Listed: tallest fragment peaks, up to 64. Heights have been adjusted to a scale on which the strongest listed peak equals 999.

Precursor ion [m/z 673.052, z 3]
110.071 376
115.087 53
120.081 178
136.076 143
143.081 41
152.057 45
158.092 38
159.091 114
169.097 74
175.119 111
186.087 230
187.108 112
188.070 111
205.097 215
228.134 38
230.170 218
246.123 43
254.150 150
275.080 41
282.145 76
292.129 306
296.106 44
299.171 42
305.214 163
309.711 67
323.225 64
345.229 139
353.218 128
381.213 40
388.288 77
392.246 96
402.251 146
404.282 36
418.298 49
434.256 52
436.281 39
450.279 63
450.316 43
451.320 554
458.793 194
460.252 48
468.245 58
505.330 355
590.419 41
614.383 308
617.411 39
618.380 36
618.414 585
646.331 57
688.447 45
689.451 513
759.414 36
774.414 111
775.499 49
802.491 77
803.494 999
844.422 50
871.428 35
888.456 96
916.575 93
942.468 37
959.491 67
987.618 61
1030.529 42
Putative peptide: [TMTpro]-SLIANLAAANC[Carbamidomethyl]YK[TMTpro]
Confidence: almost certain, 99%
Formula: C77[13C]14H151N19[15N]4O25S; Theoretical neutral mass: 2016.1323 Da; Bond coverage: 12 of 12; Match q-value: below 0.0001; Protein's organism: Homo sapiens; Precursor neutral mass: 2016.134 Da; Stretches of unproven order: none
Labelled peaks: b(5) 803.494 | b(3) 618.414 | y(1) 451.320 | b(4) 689.451 | b(2) 505.330 | y(2) 614.383 | internal-AN 186.087 | whole tag 305.214 | immonium Y 136.076 | y(3) 774.414 | b(1) 392.246 | y(4) 888.456 | b(6) 916.575 | y(5) 959.491 | b(7) 987.618 | internal-AA-CO 115.087 | a(5) 775.499 | internal-IAN 299.171 | y(6) 1030.529 | a(3) 590.419 | internal-AA 143.081 | internal-NC[Carbamidomethyl] 275.080 | internal-AN-CO 158.092 | internal-NL 228.134 | y(5)-NH3 942.468 | y(4)-NH3 871.428

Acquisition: The sample was taken from Homo sapiens. Cleaved with trypsin. Which instrument and fragmentation? Orbitrap Exploris 480 and HCD.